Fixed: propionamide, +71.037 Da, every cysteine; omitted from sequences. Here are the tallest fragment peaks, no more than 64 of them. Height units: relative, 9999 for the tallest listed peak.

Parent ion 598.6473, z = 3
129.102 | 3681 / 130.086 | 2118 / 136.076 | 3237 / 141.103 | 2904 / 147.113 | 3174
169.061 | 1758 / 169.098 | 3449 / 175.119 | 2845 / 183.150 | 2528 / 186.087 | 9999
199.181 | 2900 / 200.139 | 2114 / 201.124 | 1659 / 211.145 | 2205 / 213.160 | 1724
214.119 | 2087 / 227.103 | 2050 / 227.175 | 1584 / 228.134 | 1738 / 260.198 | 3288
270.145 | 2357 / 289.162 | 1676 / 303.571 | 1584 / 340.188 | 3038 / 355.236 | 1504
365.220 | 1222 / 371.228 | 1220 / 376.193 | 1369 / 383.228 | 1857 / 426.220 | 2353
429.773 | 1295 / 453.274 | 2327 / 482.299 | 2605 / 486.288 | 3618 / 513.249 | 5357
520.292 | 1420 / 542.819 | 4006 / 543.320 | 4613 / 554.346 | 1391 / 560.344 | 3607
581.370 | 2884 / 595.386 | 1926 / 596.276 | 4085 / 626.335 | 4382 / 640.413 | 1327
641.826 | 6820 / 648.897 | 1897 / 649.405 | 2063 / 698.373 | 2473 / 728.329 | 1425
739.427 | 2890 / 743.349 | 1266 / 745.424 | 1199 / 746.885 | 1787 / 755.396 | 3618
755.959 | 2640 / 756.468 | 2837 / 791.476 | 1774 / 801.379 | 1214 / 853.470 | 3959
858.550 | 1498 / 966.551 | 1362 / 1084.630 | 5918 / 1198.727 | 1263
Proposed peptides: {"ANVNLSNDLNLLSHGGR": "99%"}
Chemical formula: C74H124N26O26 | Calculated mass: 1792.9180 Da | Intensity explained: 31% | Cleavages seen: 12 of 16 | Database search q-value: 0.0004 | Neutral mass: 1792.920 Da | Peptide ends: one end was not made by the enzyme | Stretches of unproven order: A1-N2, S6-D8
Interpreted peaks: 175.119 y1; 289.162 y3; 426.220 y4; 513.249 y5; 626.335 y6; 739.427 y7; 853.470 y8; 966.551 y9; 641.826 y12++; 698.373 y13++; 755.396 y14++; 186.087 b2; 746.885 y14-NH3++; 169.061 b2-NH3

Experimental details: The sample was taken from Bos taurus. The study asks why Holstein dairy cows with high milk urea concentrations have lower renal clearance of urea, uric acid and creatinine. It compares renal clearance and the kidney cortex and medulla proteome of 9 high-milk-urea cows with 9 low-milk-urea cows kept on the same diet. Sample conditions: strain: German Holstein; material: kidney cortex and medulla; medium: total mixed ration, 15% crude protein. Proteins were cut into peptides with trypsin. The mass spectrometer was Q Exactive HF.